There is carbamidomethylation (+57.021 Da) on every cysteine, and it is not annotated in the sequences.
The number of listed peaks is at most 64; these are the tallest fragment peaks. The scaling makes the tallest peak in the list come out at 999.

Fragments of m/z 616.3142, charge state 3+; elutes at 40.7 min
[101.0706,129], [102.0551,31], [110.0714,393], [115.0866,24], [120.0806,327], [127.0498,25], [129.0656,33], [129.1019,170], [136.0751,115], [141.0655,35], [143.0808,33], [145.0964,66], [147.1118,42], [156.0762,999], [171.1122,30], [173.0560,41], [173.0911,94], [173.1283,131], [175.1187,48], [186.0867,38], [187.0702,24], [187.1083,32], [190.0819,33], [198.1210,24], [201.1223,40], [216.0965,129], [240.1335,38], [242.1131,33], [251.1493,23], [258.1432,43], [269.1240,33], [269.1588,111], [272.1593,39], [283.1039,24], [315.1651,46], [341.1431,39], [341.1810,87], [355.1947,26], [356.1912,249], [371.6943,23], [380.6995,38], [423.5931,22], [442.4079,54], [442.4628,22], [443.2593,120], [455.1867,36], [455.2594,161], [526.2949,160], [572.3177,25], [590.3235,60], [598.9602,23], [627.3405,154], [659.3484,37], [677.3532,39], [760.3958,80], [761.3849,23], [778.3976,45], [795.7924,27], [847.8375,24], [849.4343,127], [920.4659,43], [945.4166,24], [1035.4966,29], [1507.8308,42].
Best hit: KSQVFSTAADGQTAVSIH
Match confidence: firm, 99%
Also possible: none close
Modified residues: none | Calculated monoisotopic mass: 1845.9221 Da | Mass error: -0.7 ppm | Explained intensity: 79% | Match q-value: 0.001 | Precursor neutral mass: 1845.921 Da | Specificity: one end was not made by the enzyme | Order taken from the database: K1-V4, G11-Q12
What each peak is: 156.0762 is y1; 269.1588 is y2; 356.1912 is y3; 455.2594 is y4; 526.2949 is y5; 627.3405 is y6; 443.2593 is b4; 590.3235 is b5; 677.3532 is b6; 778.3976 is b7; 849.4343 is b8; 920.4659 is b9; 1035.4966 is b10; 251.1493 is y2-H2O; 198.1210 is b2-H2O; 572.3177 is b5-H2O; 659.3484 is b6-H2O; 760.3958 is b7-H2O; 761.3849 is b7-NH3; 380.6995 is b7-H2O++; 115.0866 is AA-CO internal; 143.0808 is AA internal; 145.0964 is TA-CO internal; 171.1122 is AV internal; 173.0560 is DG internal; 173.0911 is TA internal; 173.1283 is SI-CO internal; 186.0867 is GQ internal; 187.0702 is AD internal; 201.1223 is SI internal; 216.0965 is SQ internal; 240.1335 is AVS-H2O internal; 258.1432 is AVS internal; 272.1593 is TAV internal; 315.1651 is SQV internal; 101.0706 is immonium Q; 110.0714 is immonium H; 120.0806 is immonium F

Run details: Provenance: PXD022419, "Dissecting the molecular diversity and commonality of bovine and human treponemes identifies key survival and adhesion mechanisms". Sample details: material: cell pellet. The proteins were cleaved with trypsin. Which instrument? Q Exactive.